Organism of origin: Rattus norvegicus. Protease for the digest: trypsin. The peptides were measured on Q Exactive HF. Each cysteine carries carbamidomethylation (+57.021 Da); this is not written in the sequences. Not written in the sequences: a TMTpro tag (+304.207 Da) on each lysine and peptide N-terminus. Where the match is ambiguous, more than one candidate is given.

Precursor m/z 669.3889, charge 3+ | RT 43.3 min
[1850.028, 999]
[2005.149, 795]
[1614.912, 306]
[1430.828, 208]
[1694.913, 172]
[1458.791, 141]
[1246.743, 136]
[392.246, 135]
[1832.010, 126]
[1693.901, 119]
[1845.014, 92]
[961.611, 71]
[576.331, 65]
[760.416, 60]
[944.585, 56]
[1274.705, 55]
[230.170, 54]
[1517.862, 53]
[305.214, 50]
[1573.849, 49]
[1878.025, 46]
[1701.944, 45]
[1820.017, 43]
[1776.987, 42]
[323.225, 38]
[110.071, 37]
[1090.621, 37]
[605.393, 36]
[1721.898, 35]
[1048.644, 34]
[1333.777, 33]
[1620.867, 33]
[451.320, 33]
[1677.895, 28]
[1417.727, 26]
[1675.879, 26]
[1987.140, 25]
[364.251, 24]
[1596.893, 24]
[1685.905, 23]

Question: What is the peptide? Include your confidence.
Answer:
1. SPSPSPTSPGSLRK, 0.99

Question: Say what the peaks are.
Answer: y(13) at 1614.912 | y(11) at 1430.828 | y(9) at 1246.743 | b(1) at 392.246 | y(6) at 961.611 | b(3) at 576.331 | b(5) at 760.416 | y(6)-NH3 at 944.585 | y(12) at 1517.862 | intact tag at 305.214 | y(7) at 1048.644 | y(10) at 1333.777 | y(1) at 451.320 | a(1) at 364.251 | y(13)-H2O at 1596.893

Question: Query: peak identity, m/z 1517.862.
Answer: m/z 1517.862 is assigned as y(12), that is, the last 12 residues (SPSPTSPGSLRK), charge 1+.